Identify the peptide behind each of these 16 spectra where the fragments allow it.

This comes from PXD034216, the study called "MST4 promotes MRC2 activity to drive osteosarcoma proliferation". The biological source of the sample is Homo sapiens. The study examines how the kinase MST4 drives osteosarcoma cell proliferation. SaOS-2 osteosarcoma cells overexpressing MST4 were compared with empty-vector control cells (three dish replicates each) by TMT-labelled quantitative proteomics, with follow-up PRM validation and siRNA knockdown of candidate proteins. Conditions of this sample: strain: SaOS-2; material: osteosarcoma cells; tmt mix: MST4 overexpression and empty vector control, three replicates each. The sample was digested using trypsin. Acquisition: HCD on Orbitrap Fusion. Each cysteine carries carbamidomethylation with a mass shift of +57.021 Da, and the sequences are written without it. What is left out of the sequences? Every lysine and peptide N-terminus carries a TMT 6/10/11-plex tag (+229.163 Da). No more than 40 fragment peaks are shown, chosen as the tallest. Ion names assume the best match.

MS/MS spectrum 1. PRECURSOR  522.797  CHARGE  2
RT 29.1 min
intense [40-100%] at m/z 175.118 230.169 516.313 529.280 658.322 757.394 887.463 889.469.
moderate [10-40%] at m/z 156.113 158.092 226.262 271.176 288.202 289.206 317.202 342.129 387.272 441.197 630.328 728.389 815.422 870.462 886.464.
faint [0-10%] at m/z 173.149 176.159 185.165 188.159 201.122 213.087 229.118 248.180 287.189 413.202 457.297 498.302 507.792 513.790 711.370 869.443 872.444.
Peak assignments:
ion	m/z
y1 +R	175.118
y2 +L	288.202
y3 +V	387.272
y4 +E	516.313
y6 +PD	728.389
b1 +S	317.202
b3 +PD	529.280
b4 +E	658.322
b5 +V	757.394
y1-NH3	158.092
y2-NH3	271.176
y4-H2O	498.302
y6-NH3	711.370
a1	289.206
a4	630.328
p-H2O++	513.790
internal EV-CO	201.122
internal PD	213.087
internal EV	229.118
internal PDE	342.129
internal PDEV	441.197
intact tag	230.169
Peptide: SPDEVLR
Match probability: 0.98
PTMs: only the fixed ones
Formula: C42[13C]4H78N11[15N]O15
Calculated mass: 1043.5814 Da
Backbone bonds with an ion: 5 of 6
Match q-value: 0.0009
Neutral mass: 1043.579 Da

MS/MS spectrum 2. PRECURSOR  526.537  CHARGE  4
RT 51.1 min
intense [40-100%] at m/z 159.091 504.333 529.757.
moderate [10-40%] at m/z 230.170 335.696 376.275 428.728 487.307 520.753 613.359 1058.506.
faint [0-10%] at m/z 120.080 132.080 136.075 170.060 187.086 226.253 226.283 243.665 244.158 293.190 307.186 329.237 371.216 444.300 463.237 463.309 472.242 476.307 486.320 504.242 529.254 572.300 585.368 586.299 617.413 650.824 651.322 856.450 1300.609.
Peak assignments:
ion	m/z
y1 +K	376.275
y2 +Q	504.333
y3 +L	617.413
b1 +V	329.237
b2 +F	476.307
b3 +H	613.359
b3++	307.186
b4++ +G	335.696
b5++ +A	371.216
b6 +D	856.450
b6++	428.728
b7++ +S	472.242
b8 +D	1058.506
b8++	529.757
b9++ +I	586.299
b10++ +E	650.824
y2-H2O	486.320
y2-NH3	487.307
y2-NH3++	244.158
b7-H2O++	463.237
b8-H2O++	520.753
a3	585.368
immonium F	120.080
immonium W	159.091
intact tag	230.170
b10++ isotope	651.322
Peptide: VFHGADSDIEWLQK
Match probability: 0.99
PTMs: only the fixed ones
Formula: C91[13C]8H149N21[15N]2O27
Calculated mass: 2102.1202 Da
Backbone bonds with an ion: 13 of 13
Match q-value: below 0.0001
Neutral mass: 2102.119 Da

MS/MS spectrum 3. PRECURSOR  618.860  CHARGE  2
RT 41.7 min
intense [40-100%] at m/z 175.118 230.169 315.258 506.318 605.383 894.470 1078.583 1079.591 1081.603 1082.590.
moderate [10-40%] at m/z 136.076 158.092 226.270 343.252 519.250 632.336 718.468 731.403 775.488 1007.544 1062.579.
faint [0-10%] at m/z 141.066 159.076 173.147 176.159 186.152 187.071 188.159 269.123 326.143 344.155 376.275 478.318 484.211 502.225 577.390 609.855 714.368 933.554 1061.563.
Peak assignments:
ion	m/z
y1 +R	175.118
y5	519.250
y6 +I	632.336
y7 +V	731.403
y8 +Y	894.470
b1 +L	343.252
b2 +Y	506.318
b3 +V	605.383
b4 +I	718.468
b5 +G	775.488
b7 +TG	933.554
y1-NH3	158.092
y3-NH3	344.155
y5-NH3	502.225
a1	315.258
a2	478.318
a3	577.390
p-H2O++	609.855
internal GT-H2O	141.066
internal GT	159.076
internal GE	187.071
immonium Y	136.076
intact tag	230.169
Peptide: LYVIGTGER
Match probability: 0.99
PTMs: only the fixed ones
Formula: C53[13C]4H94N13[15N]O16
Calculated mass: 1235.7077 Da
Backbone bonds with an ion: 7 of 8
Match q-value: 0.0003
Neutral mass: 1235.705 Da

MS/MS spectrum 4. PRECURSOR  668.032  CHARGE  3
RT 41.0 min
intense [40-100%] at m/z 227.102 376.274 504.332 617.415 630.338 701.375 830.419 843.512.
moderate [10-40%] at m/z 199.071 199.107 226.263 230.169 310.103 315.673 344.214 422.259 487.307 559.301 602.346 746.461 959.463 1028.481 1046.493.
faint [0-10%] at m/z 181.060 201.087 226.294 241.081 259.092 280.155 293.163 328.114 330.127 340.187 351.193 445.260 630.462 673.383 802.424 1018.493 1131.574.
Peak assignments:
ion	m/z
y1 +K	376.274
y2 +Q	504.332
y3 +I	617.415
y4 +E	746.461
y5 +P	843.512
y5++	422.259
b1 +N	344.214
b2 +T	445.260
b3 +N	559.301
b4 +A	630.338
b5 +A	701.375
b6 +E	830.419
b7 +E	959.463
b8 +S	1046.493
y2-NH3	487.307
b8-H2O	1028.481
a4	602.346
a5	673.383
a6	802.424
a8	1018.493
internal PE-CO	199.107
internal AE	201.087
internal PE	227.102
internal EE-H2O	241.081
internal EE	259.092
internal AEE	330.127
internal LPE	340.187
intact tag	230.169
Peptide: NTNAAEESLPEIQK
Match probability: 0.99
PTMs: only the fixed ones
Formula: C80[13C]8H146N20[15N]2O30
Calculated mass: 2001.0784 Da
Backbone bonds with an ion: 13 of 13
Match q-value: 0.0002
Neutral mass: 2001.074 Da

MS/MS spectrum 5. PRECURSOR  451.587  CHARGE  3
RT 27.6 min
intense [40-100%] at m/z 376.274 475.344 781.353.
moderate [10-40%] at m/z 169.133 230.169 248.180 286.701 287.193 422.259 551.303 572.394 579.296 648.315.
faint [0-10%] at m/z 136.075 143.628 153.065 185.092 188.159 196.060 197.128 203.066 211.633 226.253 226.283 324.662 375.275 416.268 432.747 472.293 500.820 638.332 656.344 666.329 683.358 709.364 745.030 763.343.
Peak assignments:
ion	m/z
y1 +K	376.274
y2 +V	475.344
y3 +P	572.394
y3++	286.701
b1 +G	287.193
b3 +YE	579.296
b4 +S	666.329
b5 +D	781.353
b4-H2O	648.315
b5-H2O	763.343
a2	422.259
a3	551.303
a4	638.332
internal PV-CO	169.133
internal PV	197.128
internal SD	203.066
immonium Y	136.075
intact tag	230.169
Peptide: GYESDPVK
Match probability: 0.99
PTMs: only the fixed ones
Formula: C55[13C]8H99N11[15N]2O19
Calculated mass: 1351.7389 Da
Backbone bonds with an ion: 6 of 7
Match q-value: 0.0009
Neutral mass: 1351.739 Da

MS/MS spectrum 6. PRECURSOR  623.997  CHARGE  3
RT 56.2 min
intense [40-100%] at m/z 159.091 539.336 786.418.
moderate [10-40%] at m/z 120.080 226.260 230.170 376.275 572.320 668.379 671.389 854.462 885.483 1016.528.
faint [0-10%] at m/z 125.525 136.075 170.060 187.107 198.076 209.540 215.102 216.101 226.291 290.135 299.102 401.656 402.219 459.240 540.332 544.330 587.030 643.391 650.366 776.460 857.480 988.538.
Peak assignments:
ion	m/z
y1 +K	376.275
y2 +Y	539.336
y3 +E	668.379
y4 +W	854.462
b2 +GD	402.219
b3 +G	459.240
b4 +L	572.320
b5 +V	671.389
b6 +D	786.418
b7 +V	885.483
b8 +M	1016.528
y3-H2O	650.366
a4	544.330
a5	643.391
a8	988.538
internal VD-CO	187.107
internal VD	215.102
immonium Y	136.075
immonium W	159.091
intact tag	230.170
Peptide: GDGLVDVMWEYK
Match probability: 0.99
PTMs: only the fixed ones
Formula: C80[13C]8H134N16[15N]2O24S
Calculated mass: 1868.9748 Da
Backbone bonds with an ion: 10 of 11
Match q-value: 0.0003
Neutral mass: 1868.969 Da

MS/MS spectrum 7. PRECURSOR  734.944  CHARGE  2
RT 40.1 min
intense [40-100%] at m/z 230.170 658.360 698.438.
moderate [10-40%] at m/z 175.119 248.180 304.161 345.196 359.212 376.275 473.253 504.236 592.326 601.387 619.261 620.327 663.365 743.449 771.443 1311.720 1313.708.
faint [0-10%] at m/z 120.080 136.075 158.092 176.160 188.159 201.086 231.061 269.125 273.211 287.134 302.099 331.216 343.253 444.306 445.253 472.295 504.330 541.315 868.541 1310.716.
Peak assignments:
ion	m/z
y1 +K	376.275
y3 +GA	504.330
y4 +P	601.387
y5 +P	698.438
y7 +GL	868.541
b1 +E	359.212
b2 +L	472.295
b4 +EG	658.360
b5 +L	771.443
a1	331.216
a5	743.449
intact tag	230.170
Peptide: ELEGLPPGAK
Match probability: 0.99
PTMs: only the fixed ones
Formula: C61[13C]8H115N13[15N]2O19
Calculated mass: 1467.8703 Da
Backbone bonds with an ion: 8 of 9
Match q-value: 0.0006
Neutral mass: 1467.873 Da

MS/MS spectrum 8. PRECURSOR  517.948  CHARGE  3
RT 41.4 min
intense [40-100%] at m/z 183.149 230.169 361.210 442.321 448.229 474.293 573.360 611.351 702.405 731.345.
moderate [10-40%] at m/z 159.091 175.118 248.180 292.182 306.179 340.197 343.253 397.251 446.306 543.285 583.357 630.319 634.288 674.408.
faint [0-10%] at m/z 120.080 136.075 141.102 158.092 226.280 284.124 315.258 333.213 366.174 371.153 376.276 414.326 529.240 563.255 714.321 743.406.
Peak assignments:
ion	m/z
y1 +R	175.118
y3 +SW	448.229
y4 +D	563.255
y5 +A	634.288
y6 +P	731.345
y6++	366.174
b1 +M	361.210
b2 +I	474.293
b3 +H	611.351
b3++	306.179
y1-NH3	158.092
y6-NH3	714.321
a1	333.213
a3	583.357
internal PAD	284.124
internal PADS	371.153
immonium W	159.091
intact tag	230.169
Peptide: MIHPIPADSWR
Match probability: 0.99
PTMs: only the fixed ones
Formula: C68[13C]4H111N18[15N]O17S
Calculated mass: 1550.8231 Da
Backbone bonds with an ion: 8 of 10
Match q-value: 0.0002
Neutral mass: 1550.822 Da

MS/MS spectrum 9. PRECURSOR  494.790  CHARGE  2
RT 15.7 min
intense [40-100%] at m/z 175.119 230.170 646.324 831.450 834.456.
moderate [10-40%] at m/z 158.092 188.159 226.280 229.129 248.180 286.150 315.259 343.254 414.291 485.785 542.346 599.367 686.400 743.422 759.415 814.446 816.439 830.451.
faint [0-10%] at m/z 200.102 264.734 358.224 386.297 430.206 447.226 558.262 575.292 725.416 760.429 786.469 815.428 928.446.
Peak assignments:
ion	m/z
y1 +R	175.119
y5	447.226
y6 +Q	575.292
y7 +A	646.324
b1 +L	343.254
b2 +A	414.291
b3 +Q	542.346
b4 +G	599.367
b5 +S	686.400
b6 +G	743.422
b7 +A	814.446
y1-NH3	158.092
y2-NH3	229.129
y3-NH3	286.150
y5-NH3	430.206
y6-NH3	558.262
b6-H2O	725.416
a1	315.259
a2	386.297
a7	786.469
p-H2O++	485.785
internal AQ	200.102
intact tag	230.170
Peptide: LAQGSGAR
Match probability: 0.99
PTMs: only the fixed ones
Formula: C38[13C]4H74N13[15N]O13
Calculated mass: 987.5664 Da
Backbone bonds with an ion: 7 of 7
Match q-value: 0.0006
Neutral mass: 987.565 Da

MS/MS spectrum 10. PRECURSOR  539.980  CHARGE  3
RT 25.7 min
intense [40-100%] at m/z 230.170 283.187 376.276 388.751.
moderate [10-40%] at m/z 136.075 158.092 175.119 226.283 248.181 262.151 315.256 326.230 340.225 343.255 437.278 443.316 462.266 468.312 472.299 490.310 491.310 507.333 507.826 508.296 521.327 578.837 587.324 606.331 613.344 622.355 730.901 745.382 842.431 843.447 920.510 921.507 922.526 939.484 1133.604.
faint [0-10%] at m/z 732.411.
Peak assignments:
ion	m/z
y1 +R	175.119
y4 +SVT	462.266
y7 +PAD	745.382
y8 +P	842.431
y9 +P	939.484
y11 +PP	1133.604
b4++	340.225
b5++ +P	388.751
b6++ +P	437.278
b8++ +PA	521.327
b9++ +D	578.837
b10++ +S	622.355
y1-NH3	158.092
b2-NH3	468.312
b3-NH3++	283.187
b10-H2O++	613.344
intact tag	230.170
Peptide: VRPPPPPADSVTR
Match probability: 0.99
PTMs: only the fixed ones
Formula: C69[13C]4H121N20[15N]O20
Calculated mass: 1616.9201 Da
Backbone bonds with an ion: 8 of 12
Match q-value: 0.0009
Neutral mass: 1616.918 Da

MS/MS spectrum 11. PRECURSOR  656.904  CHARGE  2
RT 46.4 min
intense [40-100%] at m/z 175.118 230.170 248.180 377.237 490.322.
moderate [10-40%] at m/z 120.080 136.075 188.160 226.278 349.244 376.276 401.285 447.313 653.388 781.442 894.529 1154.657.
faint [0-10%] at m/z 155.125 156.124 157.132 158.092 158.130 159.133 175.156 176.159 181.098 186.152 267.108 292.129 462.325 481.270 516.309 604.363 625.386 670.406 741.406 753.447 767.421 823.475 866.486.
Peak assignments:
ion	m/z
y1 +K	376.276
y3 +YN	653.388
b2 +LF	490.322
b5 +LGY	823.475
a2	462.325
immonium F	120.080
immonium Y	136.075
intact tag	230.170
Peptide: LFLGYNK
Match probability: 0.55
Not ruled out: anything else 0.45
Neutral mass: 1311.793 Da

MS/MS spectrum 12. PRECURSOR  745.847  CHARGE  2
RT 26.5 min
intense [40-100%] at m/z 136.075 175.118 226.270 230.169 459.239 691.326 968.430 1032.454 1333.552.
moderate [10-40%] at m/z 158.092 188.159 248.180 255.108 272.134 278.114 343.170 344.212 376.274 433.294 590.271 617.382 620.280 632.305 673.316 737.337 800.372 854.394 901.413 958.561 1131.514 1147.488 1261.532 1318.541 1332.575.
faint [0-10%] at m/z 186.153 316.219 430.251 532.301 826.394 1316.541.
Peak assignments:
ion	m/z
y1 +R	175.118
y6	800.372
y7 +T	901.413
y8 +M	1032.454
y9 +D	1147.488
b1 +N	344.212
b2 +D	459.239
b3 +M	590.271
b4 +T	691.326
b5 +Y	854.394
b6 +N	968.430
y1-NH3	158.092
y2-NH3	272.134
y3-NH3	343.170
y5-NH3	620.280
b4-H2O	673.316
a1	316.219
a5	826.394
p-NH3++	737.337
internal YN	278.114
immonium Y	136.075
intact tag	230.169
Peptide: NDMTYNYANR
Match probability: 0.99
PTMs: only the fixed ones
Formula: C60[13C]4H96N17[15N]O21S
Calculated mass: 1489.6823 Da
Backbone bonds with an ion: 7 of 9
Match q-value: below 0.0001
Neutral mass: 1489.679 Da

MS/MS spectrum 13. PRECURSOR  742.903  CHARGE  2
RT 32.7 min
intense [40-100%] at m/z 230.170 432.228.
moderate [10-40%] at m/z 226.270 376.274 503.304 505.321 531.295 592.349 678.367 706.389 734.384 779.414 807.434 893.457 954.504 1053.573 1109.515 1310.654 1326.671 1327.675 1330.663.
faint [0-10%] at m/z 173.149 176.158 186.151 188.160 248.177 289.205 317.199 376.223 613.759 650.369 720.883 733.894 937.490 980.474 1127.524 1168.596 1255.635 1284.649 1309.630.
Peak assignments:
ion	m/z
y1 +K	376.274
y2 +E	505.321
y3 +S	592.349
y4 +N	706.389
y5 +T	807.434
y6 +F	954.504
y7 +V	1053.573
y8 +D	1168.596
b1 +S	317.199
b2 +D	432.228
b3 +V	531.295
b4 +F	678.367
b5 +T	779.414
b6 +N	893.457
b7 +S	980.474
b8 +E	1109.515
y6-NH3	937.490
a1	289.205
a3	503.304
a4	650.369
p-H2O++	733.894
p-NH3++	734.384
intact tag	230.170
Peptide: SDVFTNSEK
Match probability: 0.99
PTMs: only the fixed ones
Formula: C59[13C]8H107N13[15N]2O22
Calculated mass: 1483.7924 Da
Backbone bonds with an ion: 8 of 8
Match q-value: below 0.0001
Neutral mass: 1483.791 Da

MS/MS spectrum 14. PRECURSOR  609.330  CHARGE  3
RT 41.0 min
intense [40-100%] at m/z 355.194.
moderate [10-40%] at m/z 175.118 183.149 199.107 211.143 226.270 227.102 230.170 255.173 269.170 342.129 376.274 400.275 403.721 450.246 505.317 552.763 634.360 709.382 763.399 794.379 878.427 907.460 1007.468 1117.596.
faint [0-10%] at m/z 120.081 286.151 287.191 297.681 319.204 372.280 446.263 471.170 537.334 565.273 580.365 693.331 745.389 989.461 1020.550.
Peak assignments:
ion	m/z
y1 +R	175.118
y3 +FQ	450.246
y4 +D	565.273
y5 +Q	693.331
y6 +T	794.379
y7 +L	907.460
y8 +L	1020.550
y9 +P	1117.596
b1 +G	287.191
b2 +L	400.275
b3 +H	537.334
b3++	269.170
b4++ +G	297.681
b5 +D	709.382
b5++	355.194
b6++ +P	403.721
y2-NH3	286.151
a2	372.280
internal PL-CO	183.149
internal PL	211.143
immonium F	120.081
intact tag	230.170
Peptide: GLHGDPLLTQDFQR
Match probability: 0.99
PTMs: only the fixed ones
Formula: C78[13C]4H129N22[15N]O24
Calculated mass: 1824.9685 Da
Backbone bonds with an ion: 12 of 13
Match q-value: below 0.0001
Neutral mass: 1824.968 Da

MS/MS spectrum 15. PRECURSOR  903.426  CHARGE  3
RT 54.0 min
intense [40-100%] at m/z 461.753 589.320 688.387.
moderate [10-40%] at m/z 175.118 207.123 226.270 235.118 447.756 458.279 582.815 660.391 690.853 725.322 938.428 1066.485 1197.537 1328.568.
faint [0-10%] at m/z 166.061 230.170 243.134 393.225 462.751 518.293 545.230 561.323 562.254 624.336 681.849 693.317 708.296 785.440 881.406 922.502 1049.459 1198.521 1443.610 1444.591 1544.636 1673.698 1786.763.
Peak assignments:
ion	m/z
y1 +R	175.118
y6	562.254
y7 +Y	725.322
y9 +GV	881.406
y10 +G	938.428
y11 +Q	1066.485
y12 +M	1197.537
y13 +M	1328.568
y15 +TD	1544.636
y16 +E	1673.698
y17 +L	1786.763
b2 +LD	458.279
b3 +M	589.320
b4 +V	688.387
b5 +P	785.440
b6 +H	922.502
b6++	461.753
b7++ +L	518.293
b8++ +E	582.815
b10++ +TD	690.853
y6-NH3	545.230
y7-NH3	708.296
y11-NH3	1049.459
b9-H2O++	624.336
b10-H2O++	681.849
a3	561.323
a4	660.391
internal PH-CO	207.123
internal PH	235.118
internal LE	243.134
internal PHLETD	693.317
intact tag	230.170
Peptide: LDMVPHLETDMMQGGVYGSGGER
Match probability: 0.99
PTMs: only the fixed ones
Formula: C111[13C]4H183N30[15N]O38S3
Calculated mass: 2707.2607 Da
Backbone bonds with an ion: 15 of 22
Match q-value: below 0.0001
Neutral mass: 2707.256 Da

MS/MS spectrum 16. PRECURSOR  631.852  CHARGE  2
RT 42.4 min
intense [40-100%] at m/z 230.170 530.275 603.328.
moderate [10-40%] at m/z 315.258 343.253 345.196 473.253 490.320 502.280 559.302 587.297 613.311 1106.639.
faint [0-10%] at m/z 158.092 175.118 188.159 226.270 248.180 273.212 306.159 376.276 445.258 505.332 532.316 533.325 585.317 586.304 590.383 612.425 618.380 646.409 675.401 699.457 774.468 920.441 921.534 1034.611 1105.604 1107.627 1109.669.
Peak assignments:
ion	m/z
y1 +R	175.118
y2 +M	306.159
y8	920.441
b1 +I	343.253
b4 +LGV	612.425
b5 +S	699.457
y1-NH3	158.092
a1	315.258
intact tag	230.170
Peptide: ILGVSEEMR
Match probability: 0.90
PTMs: only the fixed ones
Formula: C51[13C]4H96N13[15N]O17S
Calculated mass: 1261.6903 Da
Backbone bonds with an ion: 5 of 8
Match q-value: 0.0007
Neutral mass: 1261.689 Da